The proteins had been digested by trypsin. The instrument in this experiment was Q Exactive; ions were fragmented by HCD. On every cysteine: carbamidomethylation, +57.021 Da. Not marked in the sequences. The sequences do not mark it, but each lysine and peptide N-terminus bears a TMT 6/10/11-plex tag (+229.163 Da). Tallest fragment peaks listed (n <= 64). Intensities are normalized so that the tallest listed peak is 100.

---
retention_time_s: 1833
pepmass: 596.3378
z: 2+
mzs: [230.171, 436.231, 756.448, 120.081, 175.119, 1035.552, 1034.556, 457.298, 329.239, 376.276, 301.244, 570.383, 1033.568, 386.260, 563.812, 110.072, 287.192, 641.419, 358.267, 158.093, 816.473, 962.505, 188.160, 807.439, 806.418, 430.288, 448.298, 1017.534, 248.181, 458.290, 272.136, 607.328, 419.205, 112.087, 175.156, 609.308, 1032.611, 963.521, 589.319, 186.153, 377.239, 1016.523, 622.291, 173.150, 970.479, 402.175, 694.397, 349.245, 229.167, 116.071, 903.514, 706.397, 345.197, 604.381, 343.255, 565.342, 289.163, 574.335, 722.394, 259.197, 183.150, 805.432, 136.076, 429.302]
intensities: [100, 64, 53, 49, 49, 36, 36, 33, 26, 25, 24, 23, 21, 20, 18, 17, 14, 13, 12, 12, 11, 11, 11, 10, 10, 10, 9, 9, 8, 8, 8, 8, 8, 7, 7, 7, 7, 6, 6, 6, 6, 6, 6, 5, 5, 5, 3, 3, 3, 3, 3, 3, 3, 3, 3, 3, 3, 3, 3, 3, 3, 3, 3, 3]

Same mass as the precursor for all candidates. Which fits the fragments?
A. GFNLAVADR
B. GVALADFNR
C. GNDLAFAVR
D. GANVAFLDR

B, that is, GVALADFNR. Matches (b and y ions) = 2 for A, 12 for B, 2 for C and 2 for D.

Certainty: 99%
Peak assignments: Imm-R-NH3 = 112.087, Imm-F = 120.081, y1-NH3 = 158.093, y1 = 175.119, whole tag = 230.171, a1 = 259.197, y2-NH3 = 272.136, b1 = 287.192, y2 = 289.163, a2 = 358.267, b2 = 386.260, y3-NH3 = 419.205, a3 = 429.302, y3 = 436.231, b3 = 457.298, b4 = 570.383, y5 = 622.291, b5 = 641.419, b6 = 756.448, y7 = 806.418, b7 = 903.514